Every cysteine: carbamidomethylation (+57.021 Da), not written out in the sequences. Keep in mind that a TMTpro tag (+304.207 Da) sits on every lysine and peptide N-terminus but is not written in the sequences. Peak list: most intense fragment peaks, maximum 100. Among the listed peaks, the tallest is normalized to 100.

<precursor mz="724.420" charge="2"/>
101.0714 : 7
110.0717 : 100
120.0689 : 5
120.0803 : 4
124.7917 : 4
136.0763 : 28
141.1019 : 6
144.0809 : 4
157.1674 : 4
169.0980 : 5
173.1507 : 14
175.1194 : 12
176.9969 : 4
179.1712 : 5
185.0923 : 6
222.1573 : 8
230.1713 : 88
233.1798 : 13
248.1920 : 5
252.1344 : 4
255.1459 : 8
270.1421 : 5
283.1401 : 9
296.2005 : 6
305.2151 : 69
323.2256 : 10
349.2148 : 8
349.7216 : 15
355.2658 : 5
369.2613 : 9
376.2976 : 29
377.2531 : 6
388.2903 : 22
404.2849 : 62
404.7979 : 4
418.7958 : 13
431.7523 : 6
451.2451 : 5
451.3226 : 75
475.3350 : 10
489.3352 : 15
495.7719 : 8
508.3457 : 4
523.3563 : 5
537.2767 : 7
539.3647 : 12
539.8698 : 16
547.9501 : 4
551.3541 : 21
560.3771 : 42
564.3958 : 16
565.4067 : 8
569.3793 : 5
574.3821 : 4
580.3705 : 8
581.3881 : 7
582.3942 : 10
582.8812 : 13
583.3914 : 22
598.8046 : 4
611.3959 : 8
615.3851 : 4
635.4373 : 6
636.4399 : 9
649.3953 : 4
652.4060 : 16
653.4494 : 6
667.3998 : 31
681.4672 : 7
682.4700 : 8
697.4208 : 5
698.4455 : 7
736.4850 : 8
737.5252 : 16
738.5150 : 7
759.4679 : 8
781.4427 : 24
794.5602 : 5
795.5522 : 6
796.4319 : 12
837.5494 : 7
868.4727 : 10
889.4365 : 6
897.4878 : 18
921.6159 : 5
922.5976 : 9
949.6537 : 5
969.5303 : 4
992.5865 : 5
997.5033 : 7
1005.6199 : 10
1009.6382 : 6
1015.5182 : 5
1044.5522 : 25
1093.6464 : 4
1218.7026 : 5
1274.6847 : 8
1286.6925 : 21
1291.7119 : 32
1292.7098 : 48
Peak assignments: 120.08 [imm F] | 305.22 [cleaved tag] | 404.28 [b1] | 451.32 [y1] | 523.36 [a2] | 551.35 [b2] | 580.37 [y2] | 649.40 [y3-H2O] | 652.41 [b3] | 667.40 [y3] | 781.44 [b4] | 796.43 [y4] | 868.47 [b5] | 897.49 [y5] | 969.53 [a6] | 997.50 [b6] | 1044.55 [y6]
Candidate sequences:
- VFTESEK (secure, 99%)
Theoretical neutral mass: 1446.8215 Da
Share of listed intensity explained: 29%
Backbone bonds with an ion: 6 of 6
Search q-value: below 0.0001
Organism: Mus musculus
Precursor neutral mass: 1446.825 Da

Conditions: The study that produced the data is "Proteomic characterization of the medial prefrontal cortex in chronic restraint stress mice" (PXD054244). Species: Mus musculus. Recorded for this sample: material: medial prefrontal cortex. Digestion enzyme: trypsin. Instrument: Orbitrap Fusion Lumos.